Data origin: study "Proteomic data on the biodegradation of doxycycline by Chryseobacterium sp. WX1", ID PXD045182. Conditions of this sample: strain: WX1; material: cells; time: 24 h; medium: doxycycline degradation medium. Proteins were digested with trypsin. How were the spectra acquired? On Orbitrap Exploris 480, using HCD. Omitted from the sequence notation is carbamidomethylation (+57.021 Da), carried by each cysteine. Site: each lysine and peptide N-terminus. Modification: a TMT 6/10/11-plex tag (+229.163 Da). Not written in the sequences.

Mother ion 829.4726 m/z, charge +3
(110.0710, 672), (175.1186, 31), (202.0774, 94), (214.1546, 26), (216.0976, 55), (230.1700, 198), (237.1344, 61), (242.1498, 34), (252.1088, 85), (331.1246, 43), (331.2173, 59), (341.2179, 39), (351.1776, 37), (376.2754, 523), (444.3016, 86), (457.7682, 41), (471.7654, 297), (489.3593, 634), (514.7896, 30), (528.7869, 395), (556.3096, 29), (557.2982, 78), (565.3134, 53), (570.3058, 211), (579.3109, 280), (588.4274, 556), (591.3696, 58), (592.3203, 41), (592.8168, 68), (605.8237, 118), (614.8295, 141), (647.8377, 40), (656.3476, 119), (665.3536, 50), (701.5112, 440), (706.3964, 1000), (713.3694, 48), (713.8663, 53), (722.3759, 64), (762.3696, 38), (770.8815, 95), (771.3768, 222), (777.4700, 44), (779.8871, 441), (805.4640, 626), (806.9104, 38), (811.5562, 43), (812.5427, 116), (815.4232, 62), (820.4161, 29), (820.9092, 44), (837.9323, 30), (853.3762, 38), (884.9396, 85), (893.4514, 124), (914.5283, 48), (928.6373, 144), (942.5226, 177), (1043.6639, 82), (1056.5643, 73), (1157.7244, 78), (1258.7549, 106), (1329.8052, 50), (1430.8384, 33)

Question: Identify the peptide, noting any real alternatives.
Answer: TIFDVHNTATNDVQLVIK - confident, 99%

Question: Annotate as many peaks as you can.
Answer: 110.0710 = Imm-H; 214.1546 = internal QL-CO; 216.0976 = internal NT; 230.1700 = cleaved tag; 237.1344 = internal VH; 242.1498 = internal QL; 252.1088 = internal HN; 331.1246 = internal TND; 331.2173 = b1; 341.2179 = internal VQL; 351.1776 = internal VHN; 376.2754 = y1; 444.3016 = b2; 471.7654 = b6^2+; 489.3593 = y2; 528.7869 = b7^2+; 570.3058 = b8-H2O^2+; 579.3109 = b8^2+; 588.4274 = y3; 591.3696 = b3; 605.8237 = b9-H2O^2+; 614.8295 = b9^2+; 656.3476 = b10-H2O^2+; 665.3536 = b10^2+; 701.5112 = y4; 706.3964 = b4; 713.3694 = b11-H2O^2+; 713.8663 = b11-NH3^2+; 722.3759 = b11^2+; 770.8815 = b12-H2O^2+; 771.3768 = b12-NH3^2+; 777.4700 = a5; 779.8871 = b12^2+; 805.4640 = b5; 812.5427 = y5-NH3; 820.4161 = b13-H2O^2+; 820.9092 = b13-NH3^2+; 884.9396 = b14-NH3^2+; 893.4514 = b14^2+; 914.5283 = a6; 928.6373 = y6; 942.5226 = b6; 1043.6639 = y7; 1056.5643 = b7; 1258.7549 = y9; 1430.8384 = y11